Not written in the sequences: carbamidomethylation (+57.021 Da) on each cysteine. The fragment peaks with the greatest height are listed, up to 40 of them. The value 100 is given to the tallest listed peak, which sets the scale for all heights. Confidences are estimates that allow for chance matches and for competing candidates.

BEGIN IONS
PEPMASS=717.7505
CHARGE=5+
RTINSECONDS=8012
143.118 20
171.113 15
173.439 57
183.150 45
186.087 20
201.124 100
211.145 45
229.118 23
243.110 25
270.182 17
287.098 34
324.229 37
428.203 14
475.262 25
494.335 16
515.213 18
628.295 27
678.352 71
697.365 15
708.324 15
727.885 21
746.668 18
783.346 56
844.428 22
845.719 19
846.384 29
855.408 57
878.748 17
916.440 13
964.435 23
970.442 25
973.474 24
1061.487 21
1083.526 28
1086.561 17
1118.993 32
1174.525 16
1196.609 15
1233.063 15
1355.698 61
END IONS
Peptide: DLDGNIPLLVAVQN(deam)GHSEACHFLLDHGADVNSR
Match confidence: 85%
Modifications: deamidation on N14
Formula: C153H238N46O52S
Monoisotopic mass: 3583.7114 Da
Share of listed intensity explained: 61%
Cleavages seen: 14 of 32
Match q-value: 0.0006
Protein: Ankycorbin (Rai14, Q9EP71)
Protein positions: 149-181
Interpreted peaks:
201.12 → a2
855.41 → y8
211.15 → int(IP)
183.15 → int(IP-CO)
324.23 → int(IPL)
287.10 → int(DGN)
1118.99 → y20++
1083.53 → y10
628.30 → b6
475.26 → y4
970.44 → y9
229.12 → b2
964.44 → y17++
1061.49 → y19++
143.12 → int(VA-CO)
845.72 → y23+++
515.21 → b5
270.18 → int(VAV)
878.75 → y24+++
494.34 → int(PLLVA)
1174.53 → y21-NH3++
708.32 → b7-NH3
171.11 → int(VA)
1196.61 → y11
428.20 → y8++
916.44 → y25+++

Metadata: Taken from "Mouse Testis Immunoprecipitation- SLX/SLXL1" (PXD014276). The sample analysed here came from Mus musculus. Testis lysate IP with SLX/SLXL1 antibody on protein A Dynabeads, on-bead trypsin digestion, C18 desalting, nano LC (C18 50 cm, 180 min gradient), Orbitrap Fusion, data-dependent CID. Sample details: material: testis lysate; treatment: SLX/SLXL1 antibody immunoprecipitation. Digested with trypsin. The spectra were recorded with HCD fragmentation.